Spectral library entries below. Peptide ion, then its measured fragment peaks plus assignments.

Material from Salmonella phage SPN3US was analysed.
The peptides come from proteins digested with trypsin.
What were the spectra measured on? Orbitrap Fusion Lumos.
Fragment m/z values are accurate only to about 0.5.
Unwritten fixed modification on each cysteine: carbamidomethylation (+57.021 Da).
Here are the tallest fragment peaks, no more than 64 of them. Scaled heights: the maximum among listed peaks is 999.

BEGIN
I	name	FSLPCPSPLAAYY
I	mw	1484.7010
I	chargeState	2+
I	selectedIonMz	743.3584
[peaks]
120.1   174, 129.3   81, 136.2   999 [Imm-Y], 159.1   93, 169.1   68, 171.2   78, 175.2   71, 182.2   217 [y1], 185.2   174, 187.1   63,
199.2   71, 201.1   94, 207.2   121 [a2], 213.2   126, 217.1   68 [b2-H2O], 230.2   62, 233.3   62, 235.1   144 [b2], 243.2   75, 244.2   64,
258.1   133, 261.3   73, 300.2   61, 330.2   125 [b3-H2O], 335.2   82, 345.2   450 [y2], 371.2   74, 395.3   64, 418.4   62, 424.2   61,
442.2   117, 443.9   76, 466.3   76, 486.2   80, 498.2   71, 500.3   165, 516.3   89, 519.4   81, 535.7   157, 537.3   107,
597.3   85, 605.2   89 [b5], 623.2   60, 644.4   86, 652.3   97, 697.3   103 [y6], 700.4   99, 715.3   67, 723.3   126, 725.4   153,
726.4   72, 734.5   73 [parent-H2O++], 771.3   61 [b7-H2O], 789.3   66 [b7], 794.4   182, 812.4   67, 881.5   75 [y8], 957.5   75, 999.5   129 [b9], 1007.6   61,
1008.5   114, 1070.5   100 [b10], 1123.5   121 [b11-H2O], 1141.5   290 [b11]
END
How sure: 99%